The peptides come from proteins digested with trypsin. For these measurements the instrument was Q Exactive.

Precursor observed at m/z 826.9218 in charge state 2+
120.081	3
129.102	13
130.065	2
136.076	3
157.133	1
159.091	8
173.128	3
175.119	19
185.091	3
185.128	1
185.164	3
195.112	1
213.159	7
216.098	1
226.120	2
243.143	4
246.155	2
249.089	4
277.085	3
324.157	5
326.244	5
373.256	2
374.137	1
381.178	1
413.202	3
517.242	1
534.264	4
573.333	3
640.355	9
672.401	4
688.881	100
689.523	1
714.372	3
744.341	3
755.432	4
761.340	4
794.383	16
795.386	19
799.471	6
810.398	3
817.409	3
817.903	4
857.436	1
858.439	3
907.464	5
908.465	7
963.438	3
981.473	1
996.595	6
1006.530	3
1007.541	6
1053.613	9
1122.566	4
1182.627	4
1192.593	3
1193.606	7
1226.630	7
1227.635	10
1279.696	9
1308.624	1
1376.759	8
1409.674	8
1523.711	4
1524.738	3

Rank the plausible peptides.
M(+15.99)EPPEGPQVVAEVVR
Assignment confidence: 99%
Not ruled out: none

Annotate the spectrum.
| m/z | ion |
|---|---|
| 175.119 | y1 |
| 373.256 | y3 |
| 573.333 | y5 |
| 672.401 | y6 |
| 996.595 | y9 |
| 1053.613 | y10 |
| 1182.627 | y11 |
| 1279.696 | y12 |
| 640.355 | y12++ |
| 1376.759 | y13 |
| 688.881 | y13++ |
| 277.085 | b2 |
| 374.137 | b3 |
| 963.438 | b9-H2O |
| 249.089 | a2 |
| 817.903 | parent-H2O++ |
| 195.112 | internal PP |
| 226.120 | internal PQ |
| 324.157 | internal EPP |
| 381.178 | internal PPEG |

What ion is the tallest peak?
m/z 688.881 is y13++: the last 13 residues (PPEGPQVVAEVVR), charge 2+.

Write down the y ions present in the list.
y1, y3, y5, y6, y9, y10, y11, y12 and y13.

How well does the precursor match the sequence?
Calculation gives m/z 826.9193, hence an error of +3.1 ppm.